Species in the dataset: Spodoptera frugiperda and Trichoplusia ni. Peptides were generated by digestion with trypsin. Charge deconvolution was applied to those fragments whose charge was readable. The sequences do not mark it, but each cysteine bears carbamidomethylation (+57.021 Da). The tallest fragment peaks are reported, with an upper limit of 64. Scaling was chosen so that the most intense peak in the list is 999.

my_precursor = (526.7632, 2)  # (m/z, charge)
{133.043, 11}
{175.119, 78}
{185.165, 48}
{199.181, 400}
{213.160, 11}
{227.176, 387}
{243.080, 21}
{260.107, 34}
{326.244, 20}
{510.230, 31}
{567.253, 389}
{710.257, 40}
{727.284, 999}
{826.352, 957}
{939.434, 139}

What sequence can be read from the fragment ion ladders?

Neutral precursor mass: 1051.512 Da, from m/z 526.7632 at charge 2+.

y-ion ladder, read starting at the C-terminus, from H2O plus a proton (19.018):
y1 175.119: +156.101 = R
y(n) 510.230: +335.111 = a stretch that the mass alone does not identify
y(n) 567.253: +57.023 = G
y(n) 727.284: +160.031 = C(+57.02)
y(n) 826.352: +99.068 = V
y(n) 939.434: +113.082 = L/I
From the final y ion to the whole peptide (MH+): 113.09 = L/I

In the b series, reading runs from the N-terminus and begins at a proton (1.007):
b2 227.176: +226.169 = a mass that would fit L/I + L/I
b3 326.244: +99.068 = V

The steps fix LLVCG[gap 335.111]R, where a mass stands for residues that they leave open. L = Leu or Ile.

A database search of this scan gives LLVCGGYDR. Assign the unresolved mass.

GYD weighs 335.112, for the gap of 335.111.
Calculated mass 1051.512 Da; observed 1051.512 Da.

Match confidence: very high
Peaks accounted for: y1 (175.119), y4 (510.230), y5 (567.253), y6 (727.284), y7 (826.352), y8 (939.434), b2 (227.176), b3 (326.244), y6-NH3 (710.257), a2 (199.181), internal-LV-CO (185.165), internal-LV (213.160), internal-VC (260.107), C(cam) immonium (133.043)